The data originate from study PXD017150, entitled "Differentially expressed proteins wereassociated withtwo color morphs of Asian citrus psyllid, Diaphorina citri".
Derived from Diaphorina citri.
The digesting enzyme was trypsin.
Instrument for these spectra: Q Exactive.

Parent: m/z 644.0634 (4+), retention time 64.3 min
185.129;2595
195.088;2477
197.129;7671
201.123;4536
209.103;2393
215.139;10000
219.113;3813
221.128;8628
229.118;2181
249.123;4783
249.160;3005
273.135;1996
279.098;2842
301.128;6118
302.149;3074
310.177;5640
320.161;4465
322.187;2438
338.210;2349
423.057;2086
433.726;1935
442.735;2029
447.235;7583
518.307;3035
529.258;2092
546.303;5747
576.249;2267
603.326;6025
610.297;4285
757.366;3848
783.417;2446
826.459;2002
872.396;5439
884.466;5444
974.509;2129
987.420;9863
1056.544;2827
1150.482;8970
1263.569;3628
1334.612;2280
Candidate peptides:
- EILAHGPTTATFALYDDFYHYK (prob. 90%)
Modifications: none
Calculated mass: 2572.2274 Da
Share of listed intensity explained: 73%
Cleavages seen: 9 of 21
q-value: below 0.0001
Protein match: Cathepsin B-like cysteine proteinase 4 (LOC103508275, A0A1S3CZH9)
Residues: 252-273
Precursor neutral mass: 2572.224 Da
Matched peaks: y2 (310.177); y3 (447.235); y4 (610.297); y5 (757.366); y6 (872.396); y7 (987.420); y8 (1150.482); y9 (1263.569); y10 (1334.612); b3-H2O (338.210); b5-H2O (546.303); b6-H2O (603.326); a2 (215.139); internal-LA (185.129); internal-HG (195.088); internal-AH (209.103); internal-FA (219.113); internal-TF-CO (221.128); internal-TF (249.123); internal-YH-CO (273.135); internal-YD (279.098); internal-YH (301.128); internal-ATF-H2O (302.149); internal-ATF (320.161); internal-LAH (322.187)